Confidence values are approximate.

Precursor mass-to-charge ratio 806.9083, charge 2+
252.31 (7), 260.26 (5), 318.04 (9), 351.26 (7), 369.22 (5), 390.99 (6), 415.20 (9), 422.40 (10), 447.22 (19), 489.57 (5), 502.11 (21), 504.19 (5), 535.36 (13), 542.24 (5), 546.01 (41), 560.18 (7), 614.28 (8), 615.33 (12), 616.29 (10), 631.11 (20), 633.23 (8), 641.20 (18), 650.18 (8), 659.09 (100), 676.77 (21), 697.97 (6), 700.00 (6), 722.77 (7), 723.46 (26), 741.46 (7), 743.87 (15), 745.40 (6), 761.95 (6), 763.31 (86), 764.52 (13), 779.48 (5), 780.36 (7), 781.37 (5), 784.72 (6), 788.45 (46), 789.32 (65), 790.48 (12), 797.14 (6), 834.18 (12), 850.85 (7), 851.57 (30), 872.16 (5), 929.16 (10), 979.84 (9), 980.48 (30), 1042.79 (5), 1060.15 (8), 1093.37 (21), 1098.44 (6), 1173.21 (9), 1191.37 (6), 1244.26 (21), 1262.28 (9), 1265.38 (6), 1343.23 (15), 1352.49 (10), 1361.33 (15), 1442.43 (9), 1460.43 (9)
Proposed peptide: EMSGDLEQGMLAVVK(+6.02)
Assignment confidence: confident, 99%
Close rivals: n/a
Mods: a heavy SILAC label on K15; Molecular formula: C61[13C]6H115N17O24S2; Theoretical neutral mass: 1611.7944 Da; Mass error: +4.8 ppm; Explained intensity: 28%; Bonds covered: 10 of 14; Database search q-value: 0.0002; Protein match: Annexin A11 (Anxa11, P97384); Protein's organism: Mus musculus; Residues whose order the peaks leave open: E1-M2, S3-D5, G9-M10
Peak annotations: 252.31 y(2), 351.26 y(3), 422.40 y(4), 502.11 b(5)-H2O, 535.36 y(5), 615.33 b(6)-H2O, 633.23 b(6), 676.77 y(13)++, 723.46 y(7), 851.57 y(8), 872.16 b(8)-H2O, 929.16 b(9)-H2O, 980.48 y(9), 1093.37 y(10), 1191.37 b(11), 1262.28 b(12), 1352.49 y(13), 1361.33 b(13), 1460.43 b(14)

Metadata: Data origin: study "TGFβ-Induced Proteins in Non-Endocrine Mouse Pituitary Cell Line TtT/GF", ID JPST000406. The sample was obtained from Mus musculus. Conditions of this sample: strain: TtT/GF; material: cultured cells; silac mix: vehicle (light) and SB431542 TGFβ receptor I inhibitor (heavy); fraction: fraction 1. The digestion used trypsin. Instrument for these spectra: LTQ Orbitrap. Fragments were measured at unit resolution, so match them within 0.5 m/z.